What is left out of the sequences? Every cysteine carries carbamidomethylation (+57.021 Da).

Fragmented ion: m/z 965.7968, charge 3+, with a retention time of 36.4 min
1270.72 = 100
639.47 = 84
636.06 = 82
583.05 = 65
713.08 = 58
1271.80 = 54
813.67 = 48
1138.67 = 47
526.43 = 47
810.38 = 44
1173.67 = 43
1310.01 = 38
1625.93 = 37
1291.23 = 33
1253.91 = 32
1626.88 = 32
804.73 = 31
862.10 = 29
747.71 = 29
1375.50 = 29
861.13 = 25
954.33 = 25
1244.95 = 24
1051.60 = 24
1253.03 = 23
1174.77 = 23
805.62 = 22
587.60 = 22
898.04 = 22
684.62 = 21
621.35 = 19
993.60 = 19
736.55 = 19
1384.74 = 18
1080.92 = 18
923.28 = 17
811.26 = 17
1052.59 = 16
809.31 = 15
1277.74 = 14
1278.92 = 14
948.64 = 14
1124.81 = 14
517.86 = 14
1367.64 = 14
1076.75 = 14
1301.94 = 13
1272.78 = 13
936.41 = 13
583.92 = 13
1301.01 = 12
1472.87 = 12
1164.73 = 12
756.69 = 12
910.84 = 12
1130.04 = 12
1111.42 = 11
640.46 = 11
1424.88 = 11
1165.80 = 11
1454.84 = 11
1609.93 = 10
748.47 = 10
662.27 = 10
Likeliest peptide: CHREPNAADLLFSNPPPKDDTEIMK
Estimated confidence: high, 99%
Mods: only the fixed ones; Theoretical neutral mass: 2894.3691 Da; Protein match: Mitochondrial SSU ribosomal protein (Tb11.02.0130, Q386Q7); Residues: 314-338; Species: Trypanosoma brucei; Measured neutral mass: 2894.369 Da
Fragment ions: y(5)+ 621.35, y(9)+ 1076.75, y(10)+ 1173.67, y(10)++ 587.60, y(11)+ 1270.72, y(11)++ 636.06, y(12)+ 1384.74, y(14)++ 810.38, y(16)++ 923.28, b(8)+ 936.41, b(9)++ 526.43, b(10)+ 1164.73, b(10)++ 583.05, b(11)+ 1277.74, b(11)++ 639.47, b(12)+ 1424.88, b(12)++ 713.08, b(13)++ 756.69, b(14)+ 1625.93, b(14)++ 813.67, b(15)++ 862.10, b(16)++ 910.84, b(19)++ 1080.92, b(22)++ 1253.03, b(23)++ 1310.01, b(24)++ 1375.50, b(5)-H2O+ 662.27, b(14)-H2O++ 804.73, y(6)+ or y(13)++ 736.55, b(9)+ or y(19)++ 1051.60, b(10)+ 13C 1165.80, y(10)+ 13C 1174.77, y(11)+ 13C 1271.80, b(11)+ 13C 1278.92, b(14)+ 13C 1626.88

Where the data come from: Origin (species): Trypanosoma brucei brucei TREU927. Experimental condition: strain: TREU927; material: affinity-purified mitoribosomal small subunit assembly intermediate. Proteins were proteolysed with trypsin. Recorded on LTQ Orbitrap Elite. Fragment m/z values are accurate only to about 0.5.